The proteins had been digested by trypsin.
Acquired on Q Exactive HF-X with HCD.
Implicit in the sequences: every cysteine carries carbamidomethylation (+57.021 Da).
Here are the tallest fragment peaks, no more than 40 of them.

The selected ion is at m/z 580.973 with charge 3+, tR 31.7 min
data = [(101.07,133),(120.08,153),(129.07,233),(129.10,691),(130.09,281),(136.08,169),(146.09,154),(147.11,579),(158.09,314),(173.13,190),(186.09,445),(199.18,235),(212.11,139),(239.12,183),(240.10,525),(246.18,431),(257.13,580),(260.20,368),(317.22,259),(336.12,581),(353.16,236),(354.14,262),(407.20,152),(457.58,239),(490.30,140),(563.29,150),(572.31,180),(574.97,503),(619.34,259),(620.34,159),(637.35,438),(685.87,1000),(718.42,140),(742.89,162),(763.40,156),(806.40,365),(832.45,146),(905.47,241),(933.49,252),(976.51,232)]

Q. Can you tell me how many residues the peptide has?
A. Residue count: 15.

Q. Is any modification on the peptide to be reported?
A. No, none to report.

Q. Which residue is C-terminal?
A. Lysine [K].

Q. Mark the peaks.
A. {"y1": 147.11, "y2": 260.20, "y4": 490.30, "y5": 619.34, "y7": 832.45, "y11 2+": 637.35, "y12 2+": 685.87, "y12 3+": 457.58, "y13 2+": 742.89, "b2": 257.13, "y1-H2O": 129.10, "y1-NH3": 130.09, "b2-H2O": 239.12, "b2-NH3": 240.10, "b3-H2O": 353.16, "b3-NH3": 354.14, "a1": 101.07, "parent-H2O 3+": 574.97, "internal-NP": 212.11}

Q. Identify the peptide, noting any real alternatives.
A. QQNPPDKTNVETELK (0.99)